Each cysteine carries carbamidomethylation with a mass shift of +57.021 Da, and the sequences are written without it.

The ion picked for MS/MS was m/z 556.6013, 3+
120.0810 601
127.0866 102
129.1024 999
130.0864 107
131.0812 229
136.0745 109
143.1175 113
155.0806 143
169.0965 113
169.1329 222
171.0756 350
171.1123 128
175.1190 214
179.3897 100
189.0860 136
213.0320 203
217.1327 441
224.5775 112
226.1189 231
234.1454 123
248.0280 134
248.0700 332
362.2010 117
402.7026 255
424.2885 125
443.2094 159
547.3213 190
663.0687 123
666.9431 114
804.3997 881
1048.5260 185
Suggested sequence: SCLSTAPFPCGKTNK [good]
Error: +0.8 ppm
Source protein: Coagulation factor X (F10, Q63207)
Protein positions: 163-177
Precursor neutral mass: 1666.782 Da
Residues whose order the peaks leave open: S1-C2, L3-A6, P7-F8, P9-C10, G11-K12, N14-K15
Fragment assignments:
120.0810 601 immonium F
127.0866 102 n/a
129.1024 999 y1-H2O+
130.0864 107 y1-NH3+
131.0812 229 y2++
136.0745 109 n/a
143.1175 113 n/a
155.0806 143 n/a
169.0965 113 n/a
169.1329 222 n/a
171.0756 350 n/a
171.1123 128 n/a
175.1190 214 n/a
179.3897 100 n/a
189.0860 136 n/a
213.0320 203 n/a
217.1327 441 n/a
224.5775 112 n/a
226.1189 231 n/a
234.1454 123 n/a
248.0280 134 n/a
248.0700 332 b2+
362.2010 117 y3+
402.7026 255 y7++
424.2885 125 n/a
443.2094 159 internal-PCGK
547.3213 190 y5+
663.0687 123 n/a
666.9431 114 n/a
804.3997 881 y7+
1048.5260 185 y9+

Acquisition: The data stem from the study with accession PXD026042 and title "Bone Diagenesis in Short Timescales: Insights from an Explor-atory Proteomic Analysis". organism=Rattus rattus. Exploratory bottom-up proteomics of rat limb bones to see how post-mortem conditions affect bone protein decay over short forensic timescales. Whole carcasses and excised fleshed limbs were exposed on a plastic surface, and defleshed bones were buried in soil. Samples were retrieved at intervals over 28 weeks, with 0-week controls. The peptides come from proteins digested with trypsin. The peptides were measured on Q Exactive HF.